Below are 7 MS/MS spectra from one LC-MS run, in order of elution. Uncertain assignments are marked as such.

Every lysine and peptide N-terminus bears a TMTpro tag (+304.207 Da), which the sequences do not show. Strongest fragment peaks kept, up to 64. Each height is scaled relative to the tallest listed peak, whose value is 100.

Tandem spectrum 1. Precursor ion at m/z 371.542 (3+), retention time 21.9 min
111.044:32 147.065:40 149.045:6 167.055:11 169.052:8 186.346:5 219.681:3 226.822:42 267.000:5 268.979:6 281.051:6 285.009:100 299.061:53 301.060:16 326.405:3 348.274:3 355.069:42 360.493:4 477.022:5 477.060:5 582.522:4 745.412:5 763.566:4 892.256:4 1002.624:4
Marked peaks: -
Top candidate: unassigned

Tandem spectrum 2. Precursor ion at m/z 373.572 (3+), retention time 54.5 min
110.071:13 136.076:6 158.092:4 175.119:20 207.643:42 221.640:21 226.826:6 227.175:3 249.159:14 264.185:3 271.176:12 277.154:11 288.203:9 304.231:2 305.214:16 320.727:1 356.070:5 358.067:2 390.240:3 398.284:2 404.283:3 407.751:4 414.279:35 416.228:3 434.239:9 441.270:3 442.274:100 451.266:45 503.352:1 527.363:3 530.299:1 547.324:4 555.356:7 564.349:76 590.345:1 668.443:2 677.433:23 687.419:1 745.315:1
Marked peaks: -
Top candidate: unknown

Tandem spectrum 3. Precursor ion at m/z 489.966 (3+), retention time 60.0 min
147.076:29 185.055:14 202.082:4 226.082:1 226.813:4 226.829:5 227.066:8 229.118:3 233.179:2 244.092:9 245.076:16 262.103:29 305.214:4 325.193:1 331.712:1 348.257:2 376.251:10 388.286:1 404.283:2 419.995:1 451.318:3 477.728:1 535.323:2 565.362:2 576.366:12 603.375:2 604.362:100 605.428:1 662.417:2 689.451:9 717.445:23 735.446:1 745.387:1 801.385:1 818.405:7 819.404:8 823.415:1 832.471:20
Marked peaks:
y1 451.318
y2 565.362
y3 662.417
y3²⁺ 331.712
b1 404.283
b2 535.323
b4 735.446
intact tag 305.214
Top candidate: VMISAPNK
Certainty: 0.85

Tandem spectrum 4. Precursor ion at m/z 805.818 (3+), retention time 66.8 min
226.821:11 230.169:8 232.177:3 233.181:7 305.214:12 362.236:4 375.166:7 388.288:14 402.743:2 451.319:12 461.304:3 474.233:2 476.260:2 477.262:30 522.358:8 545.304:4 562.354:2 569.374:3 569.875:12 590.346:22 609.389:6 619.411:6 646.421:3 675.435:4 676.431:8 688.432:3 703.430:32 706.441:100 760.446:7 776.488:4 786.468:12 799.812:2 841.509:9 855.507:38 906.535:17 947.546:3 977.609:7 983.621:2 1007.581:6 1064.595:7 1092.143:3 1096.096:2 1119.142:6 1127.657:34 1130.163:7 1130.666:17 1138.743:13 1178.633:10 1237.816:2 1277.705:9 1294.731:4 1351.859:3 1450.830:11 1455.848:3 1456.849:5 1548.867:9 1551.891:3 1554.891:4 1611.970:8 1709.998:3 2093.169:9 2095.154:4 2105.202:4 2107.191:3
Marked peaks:
y1 451.319
y2 522.358
y3 609.389
y4 706.441
y5 1138.743
y5²⁺ 569.875
y6 1237.816
y6²⁺ 619.411
y7 1351.859
y7²⁺ 676.431
y9 1611.970
b1 362.236
b2 477.262
b3 590.346
b4 703.430
b7 1064.595
b8 1178.633
b9 1277.705
b10 1709.998
b10²⁺ 855.507
b12²⁺ 947.546
y4-H2O 688.432
b5-H2O 786.468
a3 562.354
a4 675.435
parent-H2O³⁺ 799.812
internal PYN 375.166
internal PYNV 474.233
internal NVK 646.421
internal PYNVK 906.535
intact tag 305.214
Top candidate: GDILTPYNVKPSAK
Certainty: 0.99

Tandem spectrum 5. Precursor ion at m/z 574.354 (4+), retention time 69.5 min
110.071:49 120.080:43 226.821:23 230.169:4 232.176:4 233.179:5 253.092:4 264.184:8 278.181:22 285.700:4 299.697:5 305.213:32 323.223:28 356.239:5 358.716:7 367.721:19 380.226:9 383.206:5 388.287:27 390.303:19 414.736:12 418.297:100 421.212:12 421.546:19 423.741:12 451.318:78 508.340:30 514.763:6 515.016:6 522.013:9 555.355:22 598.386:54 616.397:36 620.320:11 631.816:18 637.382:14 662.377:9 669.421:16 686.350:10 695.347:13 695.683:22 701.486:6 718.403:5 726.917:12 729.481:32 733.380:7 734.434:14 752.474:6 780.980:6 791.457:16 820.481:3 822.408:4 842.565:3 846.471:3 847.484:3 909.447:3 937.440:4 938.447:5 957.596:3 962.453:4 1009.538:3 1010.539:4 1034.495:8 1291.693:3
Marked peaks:
y1 451.318
y2 508.340
y3 637.382
y4 734.434
y4²⁺ 367.721
y5 791.457
y8²⁺ 726.917
b1 418.297
b3 616.397
b4 729.481
b5 842.565
b6 957.596
b8²⁺ 752.474
b9²⁺ 780.980
y4-H2O²⁺ 358.716
y8-NH3²⁺ 718.403
b3-H2O 598.386
a1 390.303
a4 701.486
internal DNK 662.377
intact tag 305.213
Top candidate: IPTIIDNKGPEGK
Certainty: 0.99

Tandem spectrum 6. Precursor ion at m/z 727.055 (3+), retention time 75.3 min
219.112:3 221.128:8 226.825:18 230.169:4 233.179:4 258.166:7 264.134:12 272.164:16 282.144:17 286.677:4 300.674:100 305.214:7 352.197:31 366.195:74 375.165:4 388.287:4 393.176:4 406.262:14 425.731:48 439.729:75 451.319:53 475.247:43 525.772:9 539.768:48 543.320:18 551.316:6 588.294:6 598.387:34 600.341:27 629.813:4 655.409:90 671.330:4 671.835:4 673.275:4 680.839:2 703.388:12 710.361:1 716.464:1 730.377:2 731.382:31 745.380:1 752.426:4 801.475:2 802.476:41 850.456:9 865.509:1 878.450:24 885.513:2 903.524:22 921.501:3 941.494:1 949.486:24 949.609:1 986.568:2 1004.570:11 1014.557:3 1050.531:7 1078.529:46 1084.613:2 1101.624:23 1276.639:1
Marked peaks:
y1 451.319
y2 598.387
y3 655.409
y4 802.476
y5 903.524
y6 1004.570
y7 1101.624
y7²⁺ 551.316
b1 406.262
b2 543.320
b2²⁺ 272.164
b3 600.341
b3²⁺ 300.674
b4 731.382
b4²⁺ 366.195
b5 878.450
b5²⁺ 439.729
b6 949.486
b6²⁺ 475.247
b7 1078.529
b7²⁺ 539.768
b8²⁺ 588.294
b9 1276.639
y5-H2O 885.513
y6-H2O 986.568
b9-H2O²⁺ 629.813
a4 703.388
a5 850.456
a7 1050.531
internal FA 219.112
intact tag 305.214
Top candidate: THGMFAEPTTFGFK
Certainty: 0.99

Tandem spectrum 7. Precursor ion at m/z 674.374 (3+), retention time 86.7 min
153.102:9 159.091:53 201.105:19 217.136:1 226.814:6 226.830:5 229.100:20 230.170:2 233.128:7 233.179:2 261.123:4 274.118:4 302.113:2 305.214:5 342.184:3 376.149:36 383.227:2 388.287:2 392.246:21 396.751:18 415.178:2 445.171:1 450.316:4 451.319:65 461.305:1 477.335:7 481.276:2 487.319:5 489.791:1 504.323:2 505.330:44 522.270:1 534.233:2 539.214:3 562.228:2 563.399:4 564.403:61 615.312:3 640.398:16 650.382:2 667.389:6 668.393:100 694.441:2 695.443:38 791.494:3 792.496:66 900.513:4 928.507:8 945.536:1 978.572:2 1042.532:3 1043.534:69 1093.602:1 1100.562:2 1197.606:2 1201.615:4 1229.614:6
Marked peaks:
y1 451.319
y2 564.403
y3 695.443
y4 792.496
y4²⁺ 396.751
y5 978.572
y5²⁺ 489.791
y6 1093.602
b1 392.246
b2 505.330
b3 668.393
b5 928.507
b6 1043.534
b7 1229.614
y5-NH3²⁺ 481.276
b2-H2O 487.319
b3-H2O 650.382
a2 477.335
a3 640.398
a5 900.513
a7 1201.615
internal PM-CO 201.105
internal PM 229.100
internal YP-CO 233.128
internal YP 261.123
internal DW-CO 274.118
internal DW 302.113
internal PMI 342.184
internal PYD 376.149
internal WPM 415.178
internal YPYD 539.214
internal PYDW 562.228
Imm-W 159.091
intact tag 305.214
Top candidate: SIYPYDWPMIK
Certainty: 0.99

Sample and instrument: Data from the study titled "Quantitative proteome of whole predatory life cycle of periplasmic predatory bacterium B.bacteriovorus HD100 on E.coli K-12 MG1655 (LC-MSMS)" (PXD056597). The biological material was derived from Bdellovibrio bacteriovorus HD100. Sample conditions: strain: HD100 and K-12 MG1655; material: cell pellet; genotype: wild type; medium: Ca/HEPES buffer. The proteins had been digested by trypsin. Run on Orbitrap Fusion Lumos.